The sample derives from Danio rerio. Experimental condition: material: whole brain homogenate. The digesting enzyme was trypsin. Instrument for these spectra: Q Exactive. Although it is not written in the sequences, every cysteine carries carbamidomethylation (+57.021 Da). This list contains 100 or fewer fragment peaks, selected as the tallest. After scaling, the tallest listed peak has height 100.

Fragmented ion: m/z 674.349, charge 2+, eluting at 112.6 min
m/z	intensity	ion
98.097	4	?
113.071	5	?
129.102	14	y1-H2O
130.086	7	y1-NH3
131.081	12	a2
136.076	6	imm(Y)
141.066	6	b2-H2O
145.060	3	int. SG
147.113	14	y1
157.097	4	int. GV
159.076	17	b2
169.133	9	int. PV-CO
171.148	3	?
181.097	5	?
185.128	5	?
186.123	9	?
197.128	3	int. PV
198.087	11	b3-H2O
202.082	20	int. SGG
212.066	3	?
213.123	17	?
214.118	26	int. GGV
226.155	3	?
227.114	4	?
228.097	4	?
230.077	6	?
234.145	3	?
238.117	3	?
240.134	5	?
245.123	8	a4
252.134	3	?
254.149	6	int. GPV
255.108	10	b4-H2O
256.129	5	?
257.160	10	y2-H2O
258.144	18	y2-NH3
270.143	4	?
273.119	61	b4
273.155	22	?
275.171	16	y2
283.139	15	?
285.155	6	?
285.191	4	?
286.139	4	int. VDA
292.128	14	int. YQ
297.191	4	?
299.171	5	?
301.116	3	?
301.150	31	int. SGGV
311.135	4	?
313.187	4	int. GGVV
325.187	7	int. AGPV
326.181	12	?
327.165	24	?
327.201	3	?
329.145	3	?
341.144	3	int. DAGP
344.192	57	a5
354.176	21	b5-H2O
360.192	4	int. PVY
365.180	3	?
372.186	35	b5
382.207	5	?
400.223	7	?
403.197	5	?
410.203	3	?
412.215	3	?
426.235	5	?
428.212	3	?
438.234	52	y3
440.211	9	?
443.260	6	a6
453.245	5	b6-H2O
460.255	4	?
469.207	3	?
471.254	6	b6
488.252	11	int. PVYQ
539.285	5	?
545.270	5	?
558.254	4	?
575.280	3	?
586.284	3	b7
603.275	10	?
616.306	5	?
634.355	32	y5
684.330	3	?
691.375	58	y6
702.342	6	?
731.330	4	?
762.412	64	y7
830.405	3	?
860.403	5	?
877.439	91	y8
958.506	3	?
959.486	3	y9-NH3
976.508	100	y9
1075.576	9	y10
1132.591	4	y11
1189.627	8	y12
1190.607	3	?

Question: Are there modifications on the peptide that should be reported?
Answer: Negative.

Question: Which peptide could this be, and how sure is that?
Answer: ASGGVVDAGPVYQK (99%)